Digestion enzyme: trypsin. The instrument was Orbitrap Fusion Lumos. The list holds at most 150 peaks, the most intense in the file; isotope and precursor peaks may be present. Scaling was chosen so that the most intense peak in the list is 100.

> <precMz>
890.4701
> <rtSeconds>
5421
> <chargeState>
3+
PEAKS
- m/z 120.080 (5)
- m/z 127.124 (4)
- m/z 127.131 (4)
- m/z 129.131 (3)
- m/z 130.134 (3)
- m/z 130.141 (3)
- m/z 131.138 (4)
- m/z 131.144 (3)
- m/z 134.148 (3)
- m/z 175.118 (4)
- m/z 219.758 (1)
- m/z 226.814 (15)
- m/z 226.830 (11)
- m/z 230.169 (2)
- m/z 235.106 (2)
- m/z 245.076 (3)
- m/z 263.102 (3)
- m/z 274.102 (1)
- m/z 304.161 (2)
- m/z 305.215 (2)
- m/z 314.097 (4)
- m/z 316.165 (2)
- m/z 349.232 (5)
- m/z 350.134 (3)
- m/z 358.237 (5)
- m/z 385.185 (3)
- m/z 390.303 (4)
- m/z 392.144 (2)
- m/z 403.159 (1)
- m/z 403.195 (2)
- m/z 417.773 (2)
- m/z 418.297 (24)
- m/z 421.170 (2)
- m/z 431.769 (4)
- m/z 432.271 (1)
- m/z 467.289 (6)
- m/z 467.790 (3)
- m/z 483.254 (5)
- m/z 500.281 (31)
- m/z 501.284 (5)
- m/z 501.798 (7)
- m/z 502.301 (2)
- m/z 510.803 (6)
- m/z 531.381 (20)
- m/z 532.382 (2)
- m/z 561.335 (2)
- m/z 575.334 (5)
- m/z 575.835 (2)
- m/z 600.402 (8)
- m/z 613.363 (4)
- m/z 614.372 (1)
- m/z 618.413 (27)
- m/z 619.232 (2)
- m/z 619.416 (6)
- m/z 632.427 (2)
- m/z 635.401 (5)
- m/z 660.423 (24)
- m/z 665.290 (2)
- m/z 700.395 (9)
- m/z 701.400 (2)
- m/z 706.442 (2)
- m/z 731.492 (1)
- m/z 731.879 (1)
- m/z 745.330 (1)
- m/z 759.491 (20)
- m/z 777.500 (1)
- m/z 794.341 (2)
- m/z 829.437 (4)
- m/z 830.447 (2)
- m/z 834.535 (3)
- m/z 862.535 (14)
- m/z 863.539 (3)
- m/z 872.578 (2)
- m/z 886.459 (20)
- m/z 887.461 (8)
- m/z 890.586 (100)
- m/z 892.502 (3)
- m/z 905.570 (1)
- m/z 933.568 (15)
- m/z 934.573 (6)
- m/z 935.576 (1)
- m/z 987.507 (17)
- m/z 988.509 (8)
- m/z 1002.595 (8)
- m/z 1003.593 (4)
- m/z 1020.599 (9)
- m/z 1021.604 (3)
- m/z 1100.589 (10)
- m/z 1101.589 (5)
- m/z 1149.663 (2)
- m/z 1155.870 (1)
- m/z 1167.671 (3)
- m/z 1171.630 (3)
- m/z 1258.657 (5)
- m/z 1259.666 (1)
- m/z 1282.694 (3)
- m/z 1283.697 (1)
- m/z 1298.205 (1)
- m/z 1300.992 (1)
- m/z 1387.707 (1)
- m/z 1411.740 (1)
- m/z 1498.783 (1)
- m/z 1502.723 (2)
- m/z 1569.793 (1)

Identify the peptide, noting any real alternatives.
[+304.2071]-LLSPFASFDESALTGESIPVER
Certainty: 99%

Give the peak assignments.
immonium F 120.080; reporter 127.124; reporter 127.131; reporter 129.131; reporter 130.134; reporter 130.141; reporter 131.138; reporter 131.144; reporter 134.148; y1 175.118; int. SF 235.106; int. DE 245.076; int. FD 263.102; int. GES 274.102; y2 304.161; tag ion 305.215; int. PFA 316.165; int. SFD 350.134; a1 390.303; int. FDE 392.144; int. SPFA 403.195; b1 418.297; int. ASFD 421.170; y4-NH3 483.254; y4 500.281; y4 13C 501.284; b2 531.381; b2 13C 532.382; b3-H2O 600.402; y5 613.363; y5 13C 614.372; b3 618.413; b3 13C 619.416; int. PFASFD 665.290; y6 700.395; y6 13C 701.400; y7 829.437; y7 13C 830.447; a5 834.535; b5 862.535; b5 13C 863.539; y8 886.459; y8 13C 887.461; a6 905.570; b6 933.568; b6 13C 934.573; b6 13C2 935.576; y9 987.507; y9 13C 988.509; b7-H2O 1002.595; b7-H2O 13C 1003.593; b7 1020.599; b7 13C 1021.604; y10 1100.589; y10 13C 1101.589; b8-H2O 1149.663; b8 1167.671; y11 1171.630; y12 1258.657; y12 13C 1259.666; b9 1282.694; b9 13C 1283.697; y13 1387.707; b10 1411.740; b11 1498.783; y14 1502.723; b12 1569.793

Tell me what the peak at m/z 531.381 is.
You are looking at b2 at m/z 531.381, which corresponds to the first 2 residues (LL), charge 1+.

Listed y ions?
y1, y2, y4, y5, y6, y7, y8, y9, y10, y11, y12, y13 and y14.

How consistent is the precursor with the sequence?
The calculated m/z is 890.4713, so the error is -1.3 ppm.